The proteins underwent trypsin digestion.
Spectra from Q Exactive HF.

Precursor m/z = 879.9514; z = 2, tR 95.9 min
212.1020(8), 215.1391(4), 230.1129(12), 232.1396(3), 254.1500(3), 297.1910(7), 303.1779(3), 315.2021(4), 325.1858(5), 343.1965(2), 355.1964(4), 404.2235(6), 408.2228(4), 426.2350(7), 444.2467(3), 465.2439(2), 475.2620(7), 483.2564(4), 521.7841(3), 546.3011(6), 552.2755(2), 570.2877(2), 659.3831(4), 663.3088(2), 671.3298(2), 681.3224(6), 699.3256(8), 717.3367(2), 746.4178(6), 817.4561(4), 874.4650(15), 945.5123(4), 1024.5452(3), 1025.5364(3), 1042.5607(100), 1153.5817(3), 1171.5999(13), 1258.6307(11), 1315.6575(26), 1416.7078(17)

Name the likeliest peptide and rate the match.
AGTLTGSEPAGASLAATAGR - 0.99

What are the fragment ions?
| m/z | ion |
|---|---|
| 232.14 | y2 |
| 303.18 | y3 |
| 404.22 | y4 |
| 475.26 | y5 |
| 546.30 | y6 |
| 659.38 | y7 |
| 746.42 | y8 |
| 817.46 | y9 |
| 874.47 | y10 |
| 945.51 | y11 |
| 1042.56 | y12 |
| 521.78 | y12++ |
| 1171.60 | y13 |
| 1258.63 | y14 |
| 1315.66 | y15 |
| 1416.71 | y16 |
| 230.11 | b3 |
| 343.20 | b4 |
| 444.25 | b5 |
| 717.34 | b8 |
| 1024.55 | y12-H2O |
| 1025.54 | y12-NH3 |
| 1153.58 | y13-H2O |
| 212.10 | b3-H2O |
| 325.19 | b4-H2O |
| 426.24 | b5-H2O |
| 483.26 | b6-H2O |
| 570.29 | b7-H2O |
| 699.33 | b8-H2O |
| 315.20 | a4 |
| 215.14 | int. TL |

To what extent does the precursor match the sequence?
-1.4 ppm, based on a calculated m/z of 879.9527.

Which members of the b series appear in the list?
b3, b4, b5 and b8.

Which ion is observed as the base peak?
Peak at m/z 1042.5607, assigned y12: the last 12 residues (PAGASLAATAGR), charge 1+.

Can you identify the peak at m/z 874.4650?
m/z 874.4650, ion y10, the last 10 residues (GASLAATAGR), charge 1+.